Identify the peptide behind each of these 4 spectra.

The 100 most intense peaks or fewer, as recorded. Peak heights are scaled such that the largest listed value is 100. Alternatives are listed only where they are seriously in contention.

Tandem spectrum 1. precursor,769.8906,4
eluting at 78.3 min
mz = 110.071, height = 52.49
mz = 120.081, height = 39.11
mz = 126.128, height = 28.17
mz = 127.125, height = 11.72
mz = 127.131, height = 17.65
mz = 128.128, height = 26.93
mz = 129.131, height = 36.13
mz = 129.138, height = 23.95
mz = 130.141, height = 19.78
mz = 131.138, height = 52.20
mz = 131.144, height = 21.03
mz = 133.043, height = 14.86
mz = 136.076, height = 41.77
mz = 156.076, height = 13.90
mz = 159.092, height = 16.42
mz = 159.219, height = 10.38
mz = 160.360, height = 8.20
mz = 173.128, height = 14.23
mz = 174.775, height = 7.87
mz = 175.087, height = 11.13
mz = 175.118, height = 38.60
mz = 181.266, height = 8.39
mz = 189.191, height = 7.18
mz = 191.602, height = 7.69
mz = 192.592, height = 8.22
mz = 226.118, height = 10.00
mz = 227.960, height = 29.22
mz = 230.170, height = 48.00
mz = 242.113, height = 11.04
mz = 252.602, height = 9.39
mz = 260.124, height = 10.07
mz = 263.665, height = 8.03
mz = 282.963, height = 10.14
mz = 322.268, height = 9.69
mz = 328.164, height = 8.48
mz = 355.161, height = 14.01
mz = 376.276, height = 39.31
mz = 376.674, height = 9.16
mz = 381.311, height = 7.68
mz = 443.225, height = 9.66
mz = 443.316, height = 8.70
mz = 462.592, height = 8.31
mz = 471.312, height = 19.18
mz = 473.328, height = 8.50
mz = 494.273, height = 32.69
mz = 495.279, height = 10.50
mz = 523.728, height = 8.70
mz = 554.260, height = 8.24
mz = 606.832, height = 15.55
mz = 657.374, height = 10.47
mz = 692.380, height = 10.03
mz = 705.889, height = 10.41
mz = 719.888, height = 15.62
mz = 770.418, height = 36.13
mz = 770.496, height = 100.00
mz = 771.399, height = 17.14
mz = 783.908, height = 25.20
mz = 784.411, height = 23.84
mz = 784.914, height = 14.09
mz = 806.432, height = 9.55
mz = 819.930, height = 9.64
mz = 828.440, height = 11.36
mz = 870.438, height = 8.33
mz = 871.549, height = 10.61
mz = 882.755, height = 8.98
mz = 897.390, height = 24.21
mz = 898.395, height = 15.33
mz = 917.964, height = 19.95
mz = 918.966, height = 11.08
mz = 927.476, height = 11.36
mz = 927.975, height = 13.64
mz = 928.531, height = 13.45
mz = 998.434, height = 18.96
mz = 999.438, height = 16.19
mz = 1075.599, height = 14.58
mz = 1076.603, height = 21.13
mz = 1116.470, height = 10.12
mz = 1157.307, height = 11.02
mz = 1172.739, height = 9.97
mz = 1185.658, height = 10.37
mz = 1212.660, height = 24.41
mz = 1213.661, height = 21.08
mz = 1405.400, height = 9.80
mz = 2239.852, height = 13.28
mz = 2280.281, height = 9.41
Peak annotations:
ion	m/z
y1	175.118
y4	494.273
y8	897.390
y9	998.434
b2	471.312
b6	928.531
b7	1075.599
b8	1212.660
b8++	606.832
b11++	783.908
b14-H2O++	917.964
a2	443.316
int. PQE	355.161
int. PQEAQ	554.260
Imm-H	110.071
Imm-F	120.081
Imm-C(cam)	133.043
Imm-Y	136.076
intact tag	230.170
reporter ion	126.128
reporter ion	127.125
reporter ion	127.131
reporter ion	128.128
reporter ion	129.131
reporter ion	129.138
reporter ion	130.141
reporter ion	131.138
reporter ion	131.144
y4 isotope	495.279
b11++ isotope	784.411
b11++ 2nd isotope	784.914
y8 isotope	898.395
y9 isotope	999.438
b8 isotope	1213.661
Peptide candidates:
- (+229.16)-QIQSLEFHPQEAQSILTGC(+57.02)ADGYVR | 90%
Molecular formula: C131[13C]4H211N36[15N]O43S
Protein match: Periodic tryptophan protein 1 homolog (nclb, A1Z8D0)

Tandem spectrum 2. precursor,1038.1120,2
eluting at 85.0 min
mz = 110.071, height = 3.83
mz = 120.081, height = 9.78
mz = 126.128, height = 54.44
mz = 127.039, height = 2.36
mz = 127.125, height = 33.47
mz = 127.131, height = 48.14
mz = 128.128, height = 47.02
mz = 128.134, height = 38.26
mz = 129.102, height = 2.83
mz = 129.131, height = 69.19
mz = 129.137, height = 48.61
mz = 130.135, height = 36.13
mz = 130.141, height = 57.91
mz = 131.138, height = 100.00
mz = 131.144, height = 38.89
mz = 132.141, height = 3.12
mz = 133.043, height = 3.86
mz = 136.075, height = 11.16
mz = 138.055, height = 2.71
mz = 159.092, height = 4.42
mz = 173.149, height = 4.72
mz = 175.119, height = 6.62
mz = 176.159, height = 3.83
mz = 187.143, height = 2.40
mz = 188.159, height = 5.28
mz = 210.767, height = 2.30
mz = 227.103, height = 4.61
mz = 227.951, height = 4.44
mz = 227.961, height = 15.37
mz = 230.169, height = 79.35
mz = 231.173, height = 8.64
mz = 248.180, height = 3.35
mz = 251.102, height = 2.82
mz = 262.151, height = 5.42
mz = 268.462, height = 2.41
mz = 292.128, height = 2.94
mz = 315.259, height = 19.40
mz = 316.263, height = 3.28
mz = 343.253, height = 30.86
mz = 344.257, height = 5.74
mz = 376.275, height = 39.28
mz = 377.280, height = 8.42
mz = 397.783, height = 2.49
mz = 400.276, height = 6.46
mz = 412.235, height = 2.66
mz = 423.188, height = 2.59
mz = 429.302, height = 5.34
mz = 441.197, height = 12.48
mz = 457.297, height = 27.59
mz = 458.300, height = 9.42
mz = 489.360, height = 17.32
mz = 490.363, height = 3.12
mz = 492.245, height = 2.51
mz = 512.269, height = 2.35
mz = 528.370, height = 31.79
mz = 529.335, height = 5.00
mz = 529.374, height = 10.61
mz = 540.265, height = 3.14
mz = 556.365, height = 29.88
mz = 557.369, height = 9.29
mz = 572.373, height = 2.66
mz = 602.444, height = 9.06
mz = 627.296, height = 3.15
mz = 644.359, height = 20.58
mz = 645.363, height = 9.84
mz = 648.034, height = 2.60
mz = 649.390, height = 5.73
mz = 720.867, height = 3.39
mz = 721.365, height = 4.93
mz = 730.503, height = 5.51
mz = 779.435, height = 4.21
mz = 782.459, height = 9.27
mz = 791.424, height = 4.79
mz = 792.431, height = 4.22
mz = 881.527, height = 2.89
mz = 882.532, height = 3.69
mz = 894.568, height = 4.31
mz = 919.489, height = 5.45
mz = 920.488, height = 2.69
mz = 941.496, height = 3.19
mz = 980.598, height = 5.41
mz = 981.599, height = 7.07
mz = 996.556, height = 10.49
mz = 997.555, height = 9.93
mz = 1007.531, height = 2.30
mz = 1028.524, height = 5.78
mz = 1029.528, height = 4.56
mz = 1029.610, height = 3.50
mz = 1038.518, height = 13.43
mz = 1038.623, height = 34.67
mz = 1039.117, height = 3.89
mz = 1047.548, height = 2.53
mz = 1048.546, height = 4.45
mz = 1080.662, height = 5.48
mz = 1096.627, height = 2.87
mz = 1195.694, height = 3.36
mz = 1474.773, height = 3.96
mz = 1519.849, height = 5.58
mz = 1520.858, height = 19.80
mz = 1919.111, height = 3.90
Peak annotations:
ion	m/z
y1	376.275
y2	489.360
y3	602.444
y4	730.503
y6	980.598
y11	1519.849
b1	343.253
b2	400.276
b3	457.297
b4	556.365
b6	782.459
b7	881.527
b8	996.556
a1	315.259
a3	429.302
a4	528.370
int. PEVD	441.197
int. SYQL	492.245
int. PEVDV	540.265
int. PEVDVS	627.296
Imm-Y	136.075
intact tag	230.169
reporter ion	126.128
reporter ion	127.125
reporter ion	127.131
reporter ion	128.128
reporter ion	128.134
reporter ion	129.131
reporter ion	129.137
reporter ion	130.135
reporter ion	130.141
reporter ion	131.138
reporter ion	131.144
reporter ion isotope	132.141
intact tag isotope	231.173
a1 isotope	316.263
b1 isotope	344.257
y1 isotope	377.280
b3 isotope	458.300
y2 isotope	490.363
a4 isotope	529.374
b4 isotope	557.369
b8 isotope	997.555
Peptide candidates:
- (+229.16)-LGGVPEVDVSYQLLK(+229.16) | 99%
Molecular formula: C90[13C]8H161N19[15N]2O27
Protein match: Tryptophan--tRNA ligase, cytoplasmic (TrpRS, Q0KI98)

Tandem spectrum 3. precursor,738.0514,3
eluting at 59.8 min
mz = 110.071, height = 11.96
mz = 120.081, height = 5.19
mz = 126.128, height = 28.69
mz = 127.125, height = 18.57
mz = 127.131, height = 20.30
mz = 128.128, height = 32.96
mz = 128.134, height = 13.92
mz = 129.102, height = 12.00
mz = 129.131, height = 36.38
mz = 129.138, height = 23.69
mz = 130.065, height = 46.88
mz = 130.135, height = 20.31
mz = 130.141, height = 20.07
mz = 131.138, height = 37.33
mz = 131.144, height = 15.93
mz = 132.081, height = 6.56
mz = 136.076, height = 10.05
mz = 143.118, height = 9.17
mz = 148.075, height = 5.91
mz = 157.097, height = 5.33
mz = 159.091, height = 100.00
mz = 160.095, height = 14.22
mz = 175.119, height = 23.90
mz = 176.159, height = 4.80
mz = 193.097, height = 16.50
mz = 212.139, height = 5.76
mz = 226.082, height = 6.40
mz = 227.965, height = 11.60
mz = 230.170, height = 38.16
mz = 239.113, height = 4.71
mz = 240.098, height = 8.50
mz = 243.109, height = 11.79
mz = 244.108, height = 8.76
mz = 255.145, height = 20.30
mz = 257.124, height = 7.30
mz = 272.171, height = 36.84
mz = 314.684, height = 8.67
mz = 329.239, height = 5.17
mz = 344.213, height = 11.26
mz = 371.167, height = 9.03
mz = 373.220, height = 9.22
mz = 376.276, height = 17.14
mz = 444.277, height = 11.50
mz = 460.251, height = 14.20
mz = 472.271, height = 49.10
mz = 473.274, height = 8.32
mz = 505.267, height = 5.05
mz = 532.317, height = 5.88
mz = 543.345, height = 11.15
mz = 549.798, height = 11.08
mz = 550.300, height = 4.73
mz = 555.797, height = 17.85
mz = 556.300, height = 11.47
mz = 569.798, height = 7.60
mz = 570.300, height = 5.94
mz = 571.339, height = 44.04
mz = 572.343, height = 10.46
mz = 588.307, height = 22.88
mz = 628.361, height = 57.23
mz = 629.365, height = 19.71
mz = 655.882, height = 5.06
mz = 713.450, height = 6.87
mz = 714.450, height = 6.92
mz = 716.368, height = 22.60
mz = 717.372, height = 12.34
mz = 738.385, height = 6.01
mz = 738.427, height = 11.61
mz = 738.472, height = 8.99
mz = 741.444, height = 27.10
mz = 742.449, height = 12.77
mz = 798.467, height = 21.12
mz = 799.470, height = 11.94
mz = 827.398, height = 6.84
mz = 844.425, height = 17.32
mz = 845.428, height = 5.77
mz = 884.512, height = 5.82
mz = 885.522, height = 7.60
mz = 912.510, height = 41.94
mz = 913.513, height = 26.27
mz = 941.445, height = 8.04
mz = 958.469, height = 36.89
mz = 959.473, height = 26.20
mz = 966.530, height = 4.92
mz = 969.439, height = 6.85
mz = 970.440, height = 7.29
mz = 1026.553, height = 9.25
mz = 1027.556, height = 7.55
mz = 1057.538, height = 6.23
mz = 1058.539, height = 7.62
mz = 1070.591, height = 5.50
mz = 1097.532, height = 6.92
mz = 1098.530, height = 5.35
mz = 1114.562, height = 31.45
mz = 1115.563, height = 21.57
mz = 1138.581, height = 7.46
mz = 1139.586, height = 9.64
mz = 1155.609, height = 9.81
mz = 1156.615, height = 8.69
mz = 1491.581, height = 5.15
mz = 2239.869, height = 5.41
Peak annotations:
ion	m/z
y1	175.119
y2	272.171
y3	373.220
y4	460.251
y5	588.307
y6	716.368
y7	844.425
y8	958.469
y9	1057.538
y10	1114.562
b1	344.213
b2	472.271
b3	571.339
b4	628.361
b5	741.444
b6	798.467
b7	912.510
b9	1155.609
y2-NH3	255.145
y7-NH3	827.398
y8-NH3	941.445
y10-NH3	1097.532
b9-NH3	1138.581
a2	444.277
a3	543.345
a5	713.450
a7	884.512
int. VG-CO	129.102
int. VG	157.097
int. NQ	243.109
int. WG	244.108
int. QQ	257.124
int. NQQ	371.167
Imm-W	159.091
intact tag	230.170
reporter ion	126.128
reporter ion	127.125
reporter ion	127.131
reporter ion	128.128
reporter ion	128.134
reporter ion	129.131
reporter ion	129.138
reporter ion	130.135
reporter ion	130.141
reporter ion	131.138
reporter ion	131.144
Imm-W isotope	160.095
b2 isotope	473.274
b3 isotope	572.343
b4 isotope	629.365
y6 isotope	717.372
b5 isotope	742.449
b6 isotope	799.470
y7 isotope	845.428
b7 isotope	913.513
y8 isotope	959.473
y9 isotope	1058.539
y10-NH3 isotope	1098.530
y10 isotope	1115.563
b9-NH3 isotope	1139.586
b9 isotope	1156.615
Peptide candidates:
- (+229.16)-NQVGLGNWGVNQQQSTPR | 99%
Molecular formula: C91[13C]4H151N30[15N]O30

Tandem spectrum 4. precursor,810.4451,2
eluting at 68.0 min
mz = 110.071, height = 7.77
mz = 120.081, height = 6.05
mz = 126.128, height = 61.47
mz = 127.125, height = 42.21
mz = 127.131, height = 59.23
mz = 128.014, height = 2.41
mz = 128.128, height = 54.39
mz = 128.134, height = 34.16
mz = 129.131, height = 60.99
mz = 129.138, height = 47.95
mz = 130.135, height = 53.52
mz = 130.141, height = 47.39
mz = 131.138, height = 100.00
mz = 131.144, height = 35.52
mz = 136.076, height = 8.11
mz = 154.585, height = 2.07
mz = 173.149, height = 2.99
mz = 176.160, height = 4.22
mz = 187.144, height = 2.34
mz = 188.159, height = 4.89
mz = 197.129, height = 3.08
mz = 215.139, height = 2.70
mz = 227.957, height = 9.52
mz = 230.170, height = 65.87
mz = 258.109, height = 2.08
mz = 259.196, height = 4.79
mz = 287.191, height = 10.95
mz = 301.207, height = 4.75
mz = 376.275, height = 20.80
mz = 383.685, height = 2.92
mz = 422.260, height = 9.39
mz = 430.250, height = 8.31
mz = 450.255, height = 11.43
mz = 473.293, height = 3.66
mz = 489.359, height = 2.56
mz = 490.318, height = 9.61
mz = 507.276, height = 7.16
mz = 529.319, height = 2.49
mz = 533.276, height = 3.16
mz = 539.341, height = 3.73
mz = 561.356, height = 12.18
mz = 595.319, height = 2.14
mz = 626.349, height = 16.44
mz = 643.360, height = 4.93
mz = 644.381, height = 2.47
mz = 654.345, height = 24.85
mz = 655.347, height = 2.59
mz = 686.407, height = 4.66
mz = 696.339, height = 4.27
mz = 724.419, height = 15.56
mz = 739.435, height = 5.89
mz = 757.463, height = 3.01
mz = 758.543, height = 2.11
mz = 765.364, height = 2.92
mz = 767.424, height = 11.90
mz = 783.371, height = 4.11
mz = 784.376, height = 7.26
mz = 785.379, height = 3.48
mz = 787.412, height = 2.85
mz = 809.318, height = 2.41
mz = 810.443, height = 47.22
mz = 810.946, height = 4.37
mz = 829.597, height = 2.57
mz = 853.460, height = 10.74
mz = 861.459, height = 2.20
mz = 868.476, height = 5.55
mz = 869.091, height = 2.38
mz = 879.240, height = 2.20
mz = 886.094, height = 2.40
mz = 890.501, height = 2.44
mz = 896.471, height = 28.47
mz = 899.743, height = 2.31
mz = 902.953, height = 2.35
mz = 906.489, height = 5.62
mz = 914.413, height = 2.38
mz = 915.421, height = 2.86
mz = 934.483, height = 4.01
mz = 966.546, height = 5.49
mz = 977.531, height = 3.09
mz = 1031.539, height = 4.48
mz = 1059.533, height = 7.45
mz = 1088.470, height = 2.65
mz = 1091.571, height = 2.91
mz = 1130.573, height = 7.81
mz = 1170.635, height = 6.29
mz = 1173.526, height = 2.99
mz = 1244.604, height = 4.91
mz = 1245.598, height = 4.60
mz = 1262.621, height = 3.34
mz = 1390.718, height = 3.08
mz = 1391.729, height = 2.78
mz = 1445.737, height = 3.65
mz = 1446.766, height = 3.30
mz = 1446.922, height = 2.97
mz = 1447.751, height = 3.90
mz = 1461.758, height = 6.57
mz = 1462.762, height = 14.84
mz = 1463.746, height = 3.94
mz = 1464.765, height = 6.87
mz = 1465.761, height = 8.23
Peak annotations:
ion	m/z
y1	376.275
y2	490.318
y3	561.356
y4	724.419
y5	853.460
y6	966.546
y8	1170.635
b1	287.191
b2	450.255
b3	507.276
b4	654.345
b5	767.424
b6	896.471
b7	1059.533
b8	1130.573
b9	1244.604
y2-NH3	473.293
a1	259.196
a2	422.260
a4	626.349
a5	739.435
a6	868.476
a7	1031.539
precursor++	810.443
Imm-F	120.081
Imm-Y	136.076
intact tag	230.170
reporter ion	126.128
reporter ion	127.125
reporter ion	127.131
reporter ion	128.128
reporter ion	128.134
reporter ion	129.131
reporter ion	129.138
reporter ion	130.135
reporter ion	130.141
reporter ion	131.138
reporter ion	131.144
b4 isotope	655.347
precursor++ isotope	810.946
b9 isotope	1245.598
Peptide candidates:
- (+229.16)-GYGFIEYANK(+229.16) | 99%
Molecular formula: C71[13C]8H116N14[15N]2O20
Protein match: Poly(U)-binding-splicing factor hfp (hfp, Q8T6B9)

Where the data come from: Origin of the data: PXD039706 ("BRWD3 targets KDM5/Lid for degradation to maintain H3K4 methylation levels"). Organism(s): Drosophila melanogaster. Sample details: material: embryos; time: 18-24 h after egg laying; extract: anti-HA immunoprecipitation; mixed conditions: BRWD3-HA IP and Oregon-R control IP, 3 replicates each. Digestion: trypsin. The spectra come from Orbitrap Fusion, and fragmentation was by HCD.